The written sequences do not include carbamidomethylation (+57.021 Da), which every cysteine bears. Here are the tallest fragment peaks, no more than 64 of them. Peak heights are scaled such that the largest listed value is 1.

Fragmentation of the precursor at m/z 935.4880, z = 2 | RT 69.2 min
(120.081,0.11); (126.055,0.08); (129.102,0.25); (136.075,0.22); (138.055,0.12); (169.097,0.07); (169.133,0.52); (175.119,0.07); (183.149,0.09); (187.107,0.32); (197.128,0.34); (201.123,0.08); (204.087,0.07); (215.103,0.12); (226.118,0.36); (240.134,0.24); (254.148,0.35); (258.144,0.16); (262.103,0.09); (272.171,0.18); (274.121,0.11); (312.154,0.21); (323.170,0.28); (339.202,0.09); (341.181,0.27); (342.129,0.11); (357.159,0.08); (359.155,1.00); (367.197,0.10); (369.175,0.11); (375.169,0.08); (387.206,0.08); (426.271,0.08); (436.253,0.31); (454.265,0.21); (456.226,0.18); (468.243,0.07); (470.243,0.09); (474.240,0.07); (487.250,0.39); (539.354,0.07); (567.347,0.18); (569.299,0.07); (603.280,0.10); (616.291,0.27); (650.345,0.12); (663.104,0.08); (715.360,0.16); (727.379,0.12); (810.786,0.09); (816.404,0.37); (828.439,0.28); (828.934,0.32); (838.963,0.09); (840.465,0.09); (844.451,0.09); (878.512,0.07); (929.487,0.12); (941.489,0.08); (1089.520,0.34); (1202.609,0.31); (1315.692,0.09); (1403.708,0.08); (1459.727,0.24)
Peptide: DVPVGSIICITVEKPQD (0.99)
Mods: only the fixed ones; Calculated mass: 1868.9554 Da; Precursor error: +3.3 ppm; Intensity explained: 70%; Bond coverage: 14 of 16; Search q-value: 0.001; Precursor neutral mass: 1868.961 Da
Explained peaks:
| m/z | ion |
|---|---|
| 359.155 | y3+ |
| 169.133 | VP-CO internal |
| 487.250 | y4+ |
| 816.404 | y7+ |
| 226.118 | PQ internal |
| 254.148 | PVG internal |
| 1089.520 | y9+ |
| 197.128 | VP internal |
| 828.934 | y15++ M+1 |
| 187.107 | a2+ |
| 1202.609 | y10+ |
| 828.439 | y15++ |
| 616.291 | y5+ |
| 341.181 | PVGS internal |
| 240.134 | EK-H2O internal |
| 1459.727 | y13+ |
| 312.154 | b3+ |
| 454.265 | VEKP internal |
| 567.347 | PVGSII internal |
| 258.144 | EK internal |
| 715.360 | y6+ |
| 215.103 | b2+ |
| 650.345 | b7-H2O+ |
| 929.487 | y8+ |
| 274.121 | IC internal |
| 342.129 | y3-NH3+ |
| 1315.692 | y11+ |
| 262.103 | y2+ |
| 375.169 | CIT internal |
| 357.159 | CIT-H2O internal |
| 941.489 | b9+ |
| 201.123 | SI internal |
| 387.206 | IIC internal |
| 474.240 | SIIC internal |
| 468.243 | b5+ |

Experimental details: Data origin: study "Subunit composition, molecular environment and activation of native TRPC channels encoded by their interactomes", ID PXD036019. The study covers Mus musculus and Rattus norvegicus. The protease here was trypsin.